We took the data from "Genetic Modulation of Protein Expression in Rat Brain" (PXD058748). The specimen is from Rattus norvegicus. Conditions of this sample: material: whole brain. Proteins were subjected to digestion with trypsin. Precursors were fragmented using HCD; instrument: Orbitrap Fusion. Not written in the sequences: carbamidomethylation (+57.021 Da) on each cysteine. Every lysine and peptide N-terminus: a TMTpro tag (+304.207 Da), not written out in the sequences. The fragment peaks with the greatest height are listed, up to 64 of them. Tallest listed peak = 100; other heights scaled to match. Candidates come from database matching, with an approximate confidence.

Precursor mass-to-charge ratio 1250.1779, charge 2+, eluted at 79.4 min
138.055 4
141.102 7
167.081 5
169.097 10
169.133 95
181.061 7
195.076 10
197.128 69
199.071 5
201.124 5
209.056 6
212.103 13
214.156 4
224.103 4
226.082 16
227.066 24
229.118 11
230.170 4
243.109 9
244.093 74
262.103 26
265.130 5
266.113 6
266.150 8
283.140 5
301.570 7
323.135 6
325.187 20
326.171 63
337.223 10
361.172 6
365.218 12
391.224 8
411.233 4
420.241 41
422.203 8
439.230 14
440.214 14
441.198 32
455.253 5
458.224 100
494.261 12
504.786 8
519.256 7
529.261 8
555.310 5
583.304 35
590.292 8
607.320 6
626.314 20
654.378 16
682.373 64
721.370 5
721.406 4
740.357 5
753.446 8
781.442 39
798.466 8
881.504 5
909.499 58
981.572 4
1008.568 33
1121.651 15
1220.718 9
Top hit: DYVVQVIVSQPVQNPAPVEN
Certainty: 99%
Chemical formula: C106[13C]7H180N26[15N]2O35
Bond coverage: 14 of 19
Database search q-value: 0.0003
Protein match: Ubiquitin domain containing 2 (Ubtd2, F1LVF9)
Position in protein: 227-246
Protein's organism: Rattus norvegicus
Neutral mass: 2498.341 Da
Stretches of unproven order: S9-Q13, E19-N20
Annotated peaks: int. PA-CO = 141.102 | int. PA = 169.097 | int. PV-CO = 169.133 | int. PV = 197.128 | int. VE-CO = 201.124 | int. NP = 212.103 | int. VE = 229.118 | int. QN = 243.109 | y2-H2O = 244.093 | y2 = 262.103 | int. PAP = 266.150 | int. NPA = 283.140 | int. QPV = 325.187 | int. PVE = 326.171 | y3 = 361.172 | int. PAPV = 365.218 | b1 = 420.241 | int. PVQN = 439.230 | y4-H2O = 440.214 | y4-NH3 = 441.198 | y4 = 458.224 | int. PAPVE = 494.261 | y5 = 529.261 | a2 = 555.310 | b2 = 583.304 | int. PVQNPA = 607.320 | y6 = 626.314 | a3 = 654.378 | b3 = 682.373 | y7 = 740.357 | a4 = 753.446 | b4 = 781.442 | a5 = 881.504 | b5 = 909.499 | b6 = 1008.568 | b7 = 1121.651 | b8 = 1220.718